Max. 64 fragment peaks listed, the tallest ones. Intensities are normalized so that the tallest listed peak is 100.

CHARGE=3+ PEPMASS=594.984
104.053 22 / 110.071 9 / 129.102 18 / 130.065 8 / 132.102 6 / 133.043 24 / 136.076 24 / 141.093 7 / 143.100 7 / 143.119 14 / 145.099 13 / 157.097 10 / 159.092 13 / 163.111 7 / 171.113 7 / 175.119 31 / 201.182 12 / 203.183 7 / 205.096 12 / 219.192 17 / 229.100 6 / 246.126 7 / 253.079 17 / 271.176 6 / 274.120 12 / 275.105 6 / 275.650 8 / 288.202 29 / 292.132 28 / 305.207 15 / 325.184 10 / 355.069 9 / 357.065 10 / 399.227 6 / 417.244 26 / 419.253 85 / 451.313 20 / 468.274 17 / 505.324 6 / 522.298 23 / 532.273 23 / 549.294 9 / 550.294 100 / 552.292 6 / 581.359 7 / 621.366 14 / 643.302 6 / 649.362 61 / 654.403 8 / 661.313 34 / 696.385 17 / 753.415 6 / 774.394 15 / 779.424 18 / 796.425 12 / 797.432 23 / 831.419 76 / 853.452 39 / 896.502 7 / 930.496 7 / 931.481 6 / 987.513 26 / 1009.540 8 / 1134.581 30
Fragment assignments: [(175.119, "y(1) +R"), (288.202, "y(2) +L"), (417.244, "y(3) +E"), (532.273, "y(4) +D"), (661.313, "y(5) +E"), (774.394, "y(6) +L"), (831.419, "y(7) +G"), (930.496, "y(8) +V"), (987.513, "y(9) +G"), (1134.581, "y(10) +F"), (419.253, "b(1) +(itraq8)-N"), (550.294, "b(2) +M"), (649.362, "b(3) +V"), (796.425, "b(4) +F"), (853.452, "b(5) +G"), (1009.540, "b(7) +VG"), (271.176, "y(2)-NH3"), (643.302, "y(5)-H2O"), (522.298, "a(2)"), (621.366, "a(3)"), (129.102, "internal-GV-CO"), (143.119, "internal-GL-CO"), (157.097, "internal-GV"), (171.113, "internal-GL"), (205.096, "internal-FG"), (104.053, "immonium M")]
Possible identities: {"(itraq8)-NMVFGVGLEDELR": "99%"}
PTMs: an iTRAQ 8-plex tag on the N-terminus | Formula: C71[13C]7H127N20[15N]O24S | Intensity explained: 63% | Backbone bonds with an ion: 12 of 12 | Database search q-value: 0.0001 | Stretches of unproven order: none

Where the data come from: The sample originates from Penaeus vannamei. Sample conditions: material: hepatopancreas; treatment: white spot syndrome virus infection; time: 12 h post infection. Protein digestion was performed with trypsin. Run on Q Exactive HF.